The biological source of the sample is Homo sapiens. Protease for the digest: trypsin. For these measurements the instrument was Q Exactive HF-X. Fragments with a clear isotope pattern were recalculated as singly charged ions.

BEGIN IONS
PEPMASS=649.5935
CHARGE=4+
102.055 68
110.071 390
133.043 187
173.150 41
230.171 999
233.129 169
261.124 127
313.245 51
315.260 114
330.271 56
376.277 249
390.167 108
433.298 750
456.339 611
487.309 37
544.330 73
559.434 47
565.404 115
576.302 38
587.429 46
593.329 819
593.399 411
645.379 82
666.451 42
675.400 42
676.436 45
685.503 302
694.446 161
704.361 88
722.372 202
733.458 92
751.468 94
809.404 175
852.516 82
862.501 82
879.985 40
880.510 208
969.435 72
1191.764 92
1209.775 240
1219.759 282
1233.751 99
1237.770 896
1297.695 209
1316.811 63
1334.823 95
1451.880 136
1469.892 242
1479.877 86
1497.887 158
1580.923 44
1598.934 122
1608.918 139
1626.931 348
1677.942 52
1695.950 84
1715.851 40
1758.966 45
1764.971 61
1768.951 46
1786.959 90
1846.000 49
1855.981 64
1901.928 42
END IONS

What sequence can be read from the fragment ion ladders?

The 4+ precursor ion, m/z 649.5935, has neutral mass 2594.345 Da.

y ions: C-terminus first, starting mass water plus a proton (19.018):
y1 376.277: +357.259 = K(+229.16)
y2 433.298: +57.021 = G
y3 593.329: +160.031 = C(+57.02)
y4 722.372: +129.043 = E
y5 809.404: +87.032 = S
y6 969.435: +160.031 = C(+57.02)
y ion 1715.851: +746.416 = a gap (residues unknown)
y ion 1901.928: +186.077 = maybe W, or A + D, or E + G; order not shown
Subtract the last y ion from the whole peptide (MH+): 693.42 = a gap (residues unknown)

From the N-terminus, the b series, with one proton (1.007) as its origin:
b2 456.339: +455.332 = possibly L/I + L/I, after taking off the terminal +229.16
b3 593.399: +137.060 = H
b4 694.446: +101.047 = T
b5 751.468: +57.022 = G
b6 880.510: +129.042 = E
b7 1237.770: +357.260 = K(+229.16)
b8 1334.823: +97.053 = P
b9 1497.887: +163.064 = Y
b10 1626.931: +129.044 = E
b11 1786.959: +160.028 = C(+57.02)

What the steps support is (455.332 Da)HTGEK[+229.1629]PYEC[+57.0215]SEC[+57.0215]GK[+229.1629]; they leave the rest open.

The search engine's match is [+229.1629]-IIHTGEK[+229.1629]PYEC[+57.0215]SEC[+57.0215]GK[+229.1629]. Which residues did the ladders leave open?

[+229.1629]-II accounts for the 455.332 gap (calc. 455.331).
Whole peptide: calculated 2594.344 Da, measured 2594.345.

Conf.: 99%
Fragment ions:
m/z 102.055: imm. E
m/z 110.071: imm. H
m/z 133.043: imm. C(cam)
m/z 230.171: whole tag
m/z 233.129: int. PY-CO
m/z 261.124: int. PY
m/z 315.260: a1
m/z 376.277: y1
m/z 390.167: int. PYE
m/z 433.298: y2
m/z 456.339: b2
m/z 487.309: int. EK[+229.1629]
m/z 544.330: int. GEK[+229.1629]
m/z 565.404: a3
m/z 576.302: y3-NH3
m/z 593.329: y3
m/z 593.399: b3
m/z 645.379: int. TGEK[+229.1629]
m/z 666.451: a4
m/z 676.436: b4-H2O
m/z 694.446: b4
m/z 704.361: y4-H2O
m/z 722.372: y4
m/z 733.458: b5-H2O
m/z 751.468: b5
m/z 809.404: y5
m/z 852.516: a6
m/z 862.501: b6-H2O
m/z 880.510: b6
m/z 969.435: y6
m/z 1209.775: a7
m/z 1219.759: b7-H2O
m/z 1237.770: b7
m/z 1316.811: b8-H2O
m/z 1334.823: b8
m/z 1469.892: a9
m/z 1479.877: b9-H2O
m/z 1497.887: b9
m/z 1598.934: a10
m/z 1608.918: b10-H2O
m/z 1626.931: b10
m/z 1715.851: y10
m/z 1758.966: a11
m/z 1768.951: b11-H2O
m/z 1786.959: b11
m/z 1855.981: b12-H2O
m/z 1901.928: y12